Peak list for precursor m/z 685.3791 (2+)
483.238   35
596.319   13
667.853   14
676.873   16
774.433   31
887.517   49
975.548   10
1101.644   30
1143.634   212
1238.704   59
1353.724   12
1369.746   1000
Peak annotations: 774.433: y7, 887.517: y8 +I, 1101.644: y9 +K[+86.0368], 1238.704: y10 +H, 483.238: b3 +MHK[+86.0368], 596.319: b4 +I, 1369.746: p
Candidate: MHK[+86.0368]ILQESGLK
How sure: 40%
Observed mass: 1368.744 Da

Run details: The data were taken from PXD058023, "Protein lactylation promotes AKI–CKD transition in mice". Sample origin: Mus musculus. Experimental condition: material: kidney. Cleavage enzyme: trypsin. Run on timsTOF Pro. Charge deconvolution was applied to those fragments whose charge was readable.